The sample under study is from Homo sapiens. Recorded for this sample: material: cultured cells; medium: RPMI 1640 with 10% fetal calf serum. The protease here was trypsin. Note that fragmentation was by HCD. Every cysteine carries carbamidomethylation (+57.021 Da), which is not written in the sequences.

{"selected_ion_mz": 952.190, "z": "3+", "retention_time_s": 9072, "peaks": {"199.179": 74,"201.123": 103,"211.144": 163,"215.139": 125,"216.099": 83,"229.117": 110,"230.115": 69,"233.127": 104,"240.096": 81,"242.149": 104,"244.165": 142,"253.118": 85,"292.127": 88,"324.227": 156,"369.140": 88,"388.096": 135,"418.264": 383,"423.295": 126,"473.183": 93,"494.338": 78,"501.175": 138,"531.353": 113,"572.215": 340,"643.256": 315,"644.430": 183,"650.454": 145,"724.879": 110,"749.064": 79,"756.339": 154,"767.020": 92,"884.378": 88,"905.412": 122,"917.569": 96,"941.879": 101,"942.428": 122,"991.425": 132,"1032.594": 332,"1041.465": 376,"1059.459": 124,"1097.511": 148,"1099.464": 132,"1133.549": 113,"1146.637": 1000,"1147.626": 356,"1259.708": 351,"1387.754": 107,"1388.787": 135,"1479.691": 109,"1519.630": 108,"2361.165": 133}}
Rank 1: KVPILVAQEGESSQQLNDSSVIISALK with an M+1 precursor
Probability correct: 85%
Could also be: other (prob. 15%)
Modified residues: none
Share of listed intensity explained: 47%
Source protein: Prostaglandin E synthase 2 (PTGES2, Q9H7Z7)
Measured neutral mass: 2853.548 Da (M+1 peak)
Peak labels: y11 (1146.637), y4 (418.264), b11-NH3 (1147.626), y12 (1259.708), y10 (1032.594), y6 (644.430), b2-NH3 (211.144), int(PIL) (324.227), b6 (650.454), int(VPIL) (423.295), y5 (531.353), b14-H2O++ (724.879), y13 (1387.754), int(QL) (242.149), y4-NH3++ (201.123), y9 (917.569), int(SQ) (216.099)